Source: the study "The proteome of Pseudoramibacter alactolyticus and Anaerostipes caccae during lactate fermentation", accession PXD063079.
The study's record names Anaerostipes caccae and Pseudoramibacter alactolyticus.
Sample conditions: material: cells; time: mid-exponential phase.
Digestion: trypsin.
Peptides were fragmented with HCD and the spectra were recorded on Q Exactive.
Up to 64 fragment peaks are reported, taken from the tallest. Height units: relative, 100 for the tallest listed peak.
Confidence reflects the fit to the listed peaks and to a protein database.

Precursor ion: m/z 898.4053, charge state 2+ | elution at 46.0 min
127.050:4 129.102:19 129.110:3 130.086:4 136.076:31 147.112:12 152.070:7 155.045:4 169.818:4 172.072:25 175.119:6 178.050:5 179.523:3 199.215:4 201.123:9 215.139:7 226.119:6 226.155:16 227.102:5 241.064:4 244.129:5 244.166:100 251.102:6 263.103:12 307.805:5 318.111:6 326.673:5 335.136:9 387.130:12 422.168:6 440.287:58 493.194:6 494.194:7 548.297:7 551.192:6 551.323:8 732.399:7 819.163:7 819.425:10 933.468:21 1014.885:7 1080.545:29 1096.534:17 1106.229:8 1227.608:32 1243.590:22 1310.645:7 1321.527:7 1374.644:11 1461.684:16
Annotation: y(1) at 147.112, y(2) at 244.166, y(4) at 440.287, y(6) at 732.399, y(7) at 819.425, y(8) at 933.468, y(9) at 1080.545, y(10) at 1227.608, y(11) at 1374.644, y(12) at 1461.684, b(2) at 172.072, b(3) at 335.136, b(4) at 422.168, y(1)-H2O at 129.102, y(1)-NH3 at 130.086, y(2)-H2O at 226.155, y(5)-H2O at 551.323, y(11)-CH4SO at 1310.645, b(2)-NH3 at 155.045, b(3)-NH3 at 318.111, b(5)-H2O at 551.192, internal EP at 227.102, internal YS at 251.102, imm Y at 136.076
Top hit: GNYSM[+15.9949]FFNSYEPVPK, 0.99
PTMs: oxidation on M5
Chemical formula: C83H114N18O25S
Theoretical neutral mass: 1794.7923 Da
Share of listed intensity explained: 70%
Bonds covered: 11 of 14
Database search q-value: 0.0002
Species: Anaerostipes caccae
Precursor neutral mass: 1794.796 Da
Order taken from the database: G1-N2, Y10-E11, P12-V13